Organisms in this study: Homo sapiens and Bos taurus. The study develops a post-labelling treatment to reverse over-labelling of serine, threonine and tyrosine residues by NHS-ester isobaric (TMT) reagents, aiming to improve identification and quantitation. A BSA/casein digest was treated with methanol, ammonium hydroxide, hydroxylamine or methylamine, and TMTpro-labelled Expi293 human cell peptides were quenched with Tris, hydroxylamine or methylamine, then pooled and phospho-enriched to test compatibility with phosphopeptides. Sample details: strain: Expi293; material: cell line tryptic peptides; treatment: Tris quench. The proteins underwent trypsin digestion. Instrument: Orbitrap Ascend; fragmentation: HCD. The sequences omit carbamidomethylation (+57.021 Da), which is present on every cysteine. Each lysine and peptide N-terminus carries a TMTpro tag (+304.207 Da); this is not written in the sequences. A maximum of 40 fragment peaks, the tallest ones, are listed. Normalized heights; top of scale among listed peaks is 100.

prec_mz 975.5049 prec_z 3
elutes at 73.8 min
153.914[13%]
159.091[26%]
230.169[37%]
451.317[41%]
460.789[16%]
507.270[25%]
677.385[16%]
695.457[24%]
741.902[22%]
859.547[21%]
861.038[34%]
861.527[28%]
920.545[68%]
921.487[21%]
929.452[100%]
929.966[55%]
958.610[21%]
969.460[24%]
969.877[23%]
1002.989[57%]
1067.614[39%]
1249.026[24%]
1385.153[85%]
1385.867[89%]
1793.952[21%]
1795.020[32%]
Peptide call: SDWEVKEEMDFPQLMK (strong)
Calculated mass: 2923.5281 Da
Matched intensity: 45%
Bonds covered: 7 of 15
What each peak is: b10^2 929.452, y5 920.545, b11^2 1002.989, y1 451.317, y6 1067.614, W immonium 159.091, b2 507.270, y3 695.457, b7^2 741.902, b6^2 677.385, y5^2 460.789